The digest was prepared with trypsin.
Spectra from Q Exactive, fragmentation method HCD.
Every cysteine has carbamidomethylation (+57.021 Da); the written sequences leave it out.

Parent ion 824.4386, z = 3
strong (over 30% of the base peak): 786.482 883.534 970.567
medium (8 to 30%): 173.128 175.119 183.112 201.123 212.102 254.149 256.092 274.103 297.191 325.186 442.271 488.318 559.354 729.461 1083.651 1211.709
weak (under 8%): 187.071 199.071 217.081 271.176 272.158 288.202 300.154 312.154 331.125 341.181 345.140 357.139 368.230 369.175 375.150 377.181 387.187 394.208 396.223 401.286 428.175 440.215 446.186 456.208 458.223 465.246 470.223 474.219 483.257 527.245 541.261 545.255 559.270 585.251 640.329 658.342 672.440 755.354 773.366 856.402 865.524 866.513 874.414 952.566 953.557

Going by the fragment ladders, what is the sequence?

The uncharged mass of the precursor at m/z 824.4386 (3+) is 2470.294 Da.

y ions in order from the C-terminus, measured from water plus a proton (19.018):
y1 175.119: +156.101 = R
y2 288.202: +113.083 = L/I
y3 401.286: +113.084 = L/I
y4 488.318: +87.032 = S
y5 559.354: +71.036 = A
y6 672.440: +113.086 = L/I
y7 729.461: +57.021 = G
y8 786.482: +57.021 = G
y9 883.534: +97.052 = P
y10 970.567: +87.033 = S
y11 1083.651: +113.084 = L/I
y? 1211.709: +128.058 = a gap that may be Q, or A + G (this step gives no order)
What remains between the final y ion and the whole peptide (MH+)? 1259.59 = an unassigned stretch

b fragments, read from the N-terminus, starting with one proton (1.007):
b2 201.123: +200.116 = a gap that may be L/I + S, or T + V (this step gives no order)
b3 272.158: +71.035 = A
b5 474.219: +202.061 = a gap that may be A + M, or D + S (this step gives no order)
b6 545.255: +71.036 = A
b7 658.342: +113.087 = L/I
b8 773.366: +115.024 = D
b9 874.414: +101.048 = T

Between the cleavages of b 874.414 and y 1211.709, by the precursor mass: 386.19 = an unassigned stretch

That gives [200.116 Da]A[202.061 Da]ALDT[386.19 Da][128.058 Da]LSPGGLASLLR; these steps do not settle the rest. L is written for L/I.

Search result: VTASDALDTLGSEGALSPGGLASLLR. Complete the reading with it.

Gap 200.116 -> VT (200.116)
Gap 202.061 -> SD (202.059)
Gap 386.19 -> LGSE (386.180)
Gap 128.058 -> GA (128.059)
Peptide mass: 2470.291 Da (calculated).

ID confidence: 99%
Annotated peaks:
175.119	y1
288.202	y2
401.286	y3
488.318	y4
559.354	y5
672.440	y6
729.461	y7
786.482	y8
883.534	y9
442.271	y9++
970.567	y10
1083.651	y11
1211.709	y13
201.123	b2
272.158	b3
474.219	b5
545.255	b6
658.342	b7
773.366	b8
874.414	b9
271.176	y2-NH3
865.524	y9-H2O
866.513	y9-NH3
183.112	b2-H2O
254.149	b3-H2O
341.181	b4-H2O
456.208	b5-H2O
527.245	b6-H2O
640.329	b7-H2O
755.354	b8-H2O
856.402	b9-H2O
173.128	a2
187.071	int DA
199.071	int DT-H2O
212.102	int PGG
217.081	int DT
256.092	int ASD-H2O
274.103	int ASD
300.154	int DAL
325.186	int PGGL
331.125	int GSEG
345.140	int ASDA
375.150	int TASD
387.187	int SDAL
396.223	int PGGLA
483.257	int PGGLAS